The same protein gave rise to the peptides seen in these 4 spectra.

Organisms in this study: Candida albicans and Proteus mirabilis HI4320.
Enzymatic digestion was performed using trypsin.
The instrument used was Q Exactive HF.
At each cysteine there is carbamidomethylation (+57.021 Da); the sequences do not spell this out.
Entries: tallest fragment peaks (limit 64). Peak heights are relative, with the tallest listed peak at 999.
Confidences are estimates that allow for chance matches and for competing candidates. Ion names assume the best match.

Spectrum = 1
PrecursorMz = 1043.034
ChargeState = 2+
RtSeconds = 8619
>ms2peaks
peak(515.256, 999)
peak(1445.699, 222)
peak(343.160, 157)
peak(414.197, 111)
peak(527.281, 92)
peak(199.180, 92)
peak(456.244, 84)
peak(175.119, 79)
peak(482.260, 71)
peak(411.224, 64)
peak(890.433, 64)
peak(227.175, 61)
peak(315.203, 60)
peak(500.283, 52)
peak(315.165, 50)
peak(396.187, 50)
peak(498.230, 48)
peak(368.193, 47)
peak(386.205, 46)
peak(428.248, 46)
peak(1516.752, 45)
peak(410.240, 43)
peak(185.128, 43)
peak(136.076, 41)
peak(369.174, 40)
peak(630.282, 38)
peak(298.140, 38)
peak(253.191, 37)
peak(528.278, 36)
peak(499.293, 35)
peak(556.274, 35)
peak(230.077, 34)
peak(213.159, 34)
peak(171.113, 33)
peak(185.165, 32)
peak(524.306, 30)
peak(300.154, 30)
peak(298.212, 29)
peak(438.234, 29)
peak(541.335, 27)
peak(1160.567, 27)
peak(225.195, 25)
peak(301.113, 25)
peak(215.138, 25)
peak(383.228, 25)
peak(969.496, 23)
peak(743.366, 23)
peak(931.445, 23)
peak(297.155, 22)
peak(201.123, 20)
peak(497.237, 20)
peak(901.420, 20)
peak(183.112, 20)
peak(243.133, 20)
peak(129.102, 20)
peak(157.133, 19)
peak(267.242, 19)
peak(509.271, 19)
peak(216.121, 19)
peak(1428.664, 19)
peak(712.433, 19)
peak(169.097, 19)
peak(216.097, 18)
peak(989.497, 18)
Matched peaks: 175.119 (y1); 515.256 (y4); 630.282 (y5); 743.366 (y6); 890.433 (y7); 989.497 (y8); 1160.567 (y10); 1445.699 (y13); 227.175 (b2); 456.244 (b5); 498.230 (y4-17); 1428.664 (y13-17); 438.234 (b5-18); 199.180 (a2); 428.248 (a5); 157.133 (internal LA-28); 169.097 (internal AP); 171.113 (internal LG); 185.128 (internal LA); 230.077 (internal GGD); 300.154 (internal DLA); 343.160 (internal LGGD); 383.228 (internal LAPT); 556.274 (internal PTSGNV)
Possible sequences:
#1 ILGGDLAPTSGNVFLDPNER: 0.98

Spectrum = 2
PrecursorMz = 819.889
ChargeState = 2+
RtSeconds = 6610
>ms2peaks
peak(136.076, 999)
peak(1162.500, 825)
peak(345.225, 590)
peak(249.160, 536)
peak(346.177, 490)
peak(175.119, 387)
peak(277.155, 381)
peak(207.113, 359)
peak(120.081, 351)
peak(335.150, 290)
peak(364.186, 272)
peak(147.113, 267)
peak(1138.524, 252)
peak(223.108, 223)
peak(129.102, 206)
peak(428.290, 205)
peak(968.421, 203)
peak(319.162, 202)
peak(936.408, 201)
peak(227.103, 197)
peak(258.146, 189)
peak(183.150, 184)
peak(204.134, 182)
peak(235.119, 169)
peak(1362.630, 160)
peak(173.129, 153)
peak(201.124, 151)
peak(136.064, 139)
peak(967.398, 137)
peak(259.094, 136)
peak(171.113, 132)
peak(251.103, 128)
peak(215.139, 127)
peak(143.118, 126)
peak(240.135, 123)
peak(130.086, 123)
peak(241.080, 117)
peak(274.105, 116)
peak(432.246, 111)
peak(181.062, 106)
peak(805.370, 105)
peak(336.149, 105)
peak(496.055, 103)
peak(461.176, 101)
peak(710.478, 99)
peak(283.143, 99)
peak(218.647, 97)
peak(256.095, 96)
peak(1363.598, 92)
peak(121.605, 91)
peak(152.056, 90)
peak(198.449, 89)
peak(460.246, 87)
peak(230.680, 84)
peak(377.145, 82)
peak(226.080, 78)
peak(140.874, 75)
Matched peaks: 175.119 (y1); 345.225 (y3); 460.246 (y4); 805.370 (y7); 936.408 (y8); 1162.500 (y10); 1362.630 (y12); 277.155 (b2); 364.186 (b3); 346.177 (b3-18); 249.160 (a2); 143.118 (internal GL-28); 171.113 (internal GL); 173.129 (internal SL-28); 201.124 (internal SL); 223.108 (internal YS-28); 227.103 (internal PE); 241.080 (internal EE-18); 251.103 (internal YS); 259.094 (internal EE); 136.076 (imm(Y))
Possible sequences:
#1 IYSLPEMSEEDGLR: 0.99

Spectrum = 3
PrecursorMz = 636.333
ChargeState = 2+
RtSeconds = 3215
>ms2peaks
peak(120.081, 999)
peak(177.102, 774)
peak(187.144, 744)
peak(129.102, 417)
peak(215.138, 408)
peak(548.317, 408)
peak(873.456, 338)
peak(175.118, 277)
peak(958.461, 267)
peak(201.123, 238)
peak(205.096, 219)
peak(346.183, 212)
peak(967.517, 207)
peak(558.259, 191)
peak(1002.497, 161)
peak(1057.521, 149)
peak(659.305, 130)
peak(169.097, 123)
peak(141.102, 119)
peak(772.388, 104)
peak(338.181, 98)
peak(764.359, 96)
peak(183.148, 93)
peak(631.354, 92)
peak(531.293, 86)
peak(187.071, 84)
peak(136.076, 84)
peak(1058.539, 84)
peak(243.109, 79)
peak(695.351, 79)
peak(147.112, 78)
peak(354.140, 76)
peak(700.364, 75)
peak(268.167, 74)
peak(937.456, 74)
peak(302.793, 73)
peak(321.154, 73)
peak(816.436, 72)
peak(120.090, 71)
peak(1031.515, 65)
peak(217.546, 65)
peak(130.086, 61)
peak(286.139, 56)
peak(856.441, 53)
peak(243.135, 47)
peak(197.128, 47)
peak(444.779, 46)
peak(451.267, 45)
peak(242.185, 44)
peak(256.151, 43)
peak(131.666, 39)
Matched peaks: 175.118 (y1); 346.183 (y3); 558.259 (y5); 659.305 (y6); 772.388 (y7); 958.461 (y9); 1057.521 (y10); 215.138 (b2); 321.154 (y6-18(2+)); 197.128 (b2-18); 187.144 (a2); 286.139 (internal VGE)
Possible sequences:
#1 TLVGELTPDNGR: 0.99
Probable second peptide in the scan: GFEGGQM[+15.9949]PLYR/2 at m/z 635.80, with 205.096 (b2); 338.181 (y2); 451.267 (y3); 548.317 (y4); 695.351 (y5); 937.456 (y8)

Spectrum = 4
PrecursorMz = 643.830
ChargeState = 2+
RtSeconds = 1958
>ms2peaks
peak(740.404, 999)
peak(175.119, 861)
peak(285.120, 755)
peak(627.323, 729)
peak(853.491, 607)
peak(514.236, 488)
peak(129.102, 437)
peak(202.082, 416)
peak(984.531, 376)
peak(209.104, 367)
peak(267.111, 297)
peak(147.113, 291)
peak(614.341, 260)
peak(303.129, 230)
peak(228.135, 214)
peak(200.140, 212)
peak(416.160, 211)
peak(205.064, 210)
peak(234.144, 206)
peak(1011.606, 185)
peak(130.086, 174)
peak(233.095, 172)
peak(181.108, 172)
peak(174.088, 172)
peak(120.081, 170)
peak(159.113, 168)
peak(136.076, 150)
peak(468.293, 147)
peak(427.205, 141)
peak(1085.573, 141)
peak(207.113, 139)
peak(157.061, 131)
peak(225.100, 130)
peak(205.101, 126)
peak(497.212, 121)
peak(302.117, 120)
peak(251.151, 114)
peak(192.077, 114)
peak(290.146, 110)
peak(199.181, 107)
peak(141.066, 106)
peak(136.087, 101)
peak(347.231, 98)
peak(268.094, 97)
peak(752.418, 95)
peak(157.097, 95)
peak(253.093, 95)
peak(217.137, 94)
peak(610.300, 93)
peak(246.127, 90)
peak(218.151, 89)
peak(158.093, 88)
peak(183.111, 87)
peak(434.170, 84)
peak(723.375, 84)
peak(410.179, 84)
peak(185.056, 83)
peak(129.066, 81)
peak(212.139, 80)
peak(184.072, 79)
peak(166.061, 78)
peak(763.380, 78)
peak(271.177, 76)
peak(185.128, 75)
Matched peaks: 175.119 (y1); 290.146 (y2); 427.205 (y3); 514.236 (y4); 627.323 (y5); 740.404 (y6); 853.491 (y7); 984.531 (y8); 1085.573 (y9); 202.082 (b2); 303.129 (b3); 434.170 (b4); 158.093 (y1-17); 410.179 (y3-17); 497.212 (y4-17); 610.300 (y5-17); 723.375 (y6-17); 184.072 (b2-18); 185.056 (b2-17); 285.120 (b3-18); 416.160 (b4-18); 174.088 (a2); 205.101 (internal TM-28); 225.100 (internal SH); 233.095 (internal TM); 253.093 (internal HD)
Possible sequences:
#1 NSTMIIISHDR: 0.99

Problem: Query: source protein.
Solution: Probable ATP-binding protein YbiT (PMI1257, B4ETY7, Proteus mirabilis).

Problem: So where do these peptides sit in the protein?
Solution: ILGGDLAPTSGNVFLDPNER (46-65), IYSLPEMSEEDGLR (102-115), NSTMIIISHDR (202-212), TLVGELTPDNGR (365-376).

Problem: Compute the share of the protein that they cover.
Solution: The protein has 532 residues and they cover 57 of them (11%).